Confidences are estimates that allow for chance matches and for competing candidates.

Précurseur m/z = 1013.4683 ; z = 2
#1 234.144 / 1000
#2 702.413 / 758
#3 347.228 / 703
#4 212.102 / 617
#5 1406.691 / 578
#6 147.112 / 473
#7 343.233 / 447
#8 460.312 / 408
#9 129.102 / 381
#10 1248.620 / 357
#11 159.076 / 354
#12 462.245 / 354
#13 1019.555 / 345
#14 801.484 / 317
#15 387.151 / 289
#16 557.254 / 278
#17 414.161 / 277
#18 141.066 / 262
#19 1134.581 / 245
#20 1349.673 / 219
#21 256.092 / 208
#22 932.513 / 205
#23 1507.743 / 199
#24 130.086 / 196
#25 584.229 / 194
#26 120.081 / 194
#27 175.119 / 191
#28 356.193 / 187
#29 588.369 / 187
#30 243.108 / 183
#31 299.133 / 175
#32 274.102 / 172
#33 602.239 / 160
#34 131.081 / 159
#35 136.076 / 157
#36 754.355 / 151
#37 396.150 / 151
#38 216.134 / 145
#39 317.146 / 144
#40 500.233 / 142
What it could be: no peptide assigned
Precursor neutral mass: 2024.922 Da

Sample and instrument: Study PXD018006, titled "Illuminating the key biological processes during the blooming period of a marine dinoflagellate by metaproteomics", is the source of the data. The sample comes from Prorocentrum donghaiense. Recorded for this sample: material: cells (field phytoplankton); setting: coastal sea, dinoflagellate bloom area; extract: tryptic peptides, high-pH reversed-phase fraction. For digestion, trypsin was used. Instrument and fragmentation method: Q Exactive HF, HCD.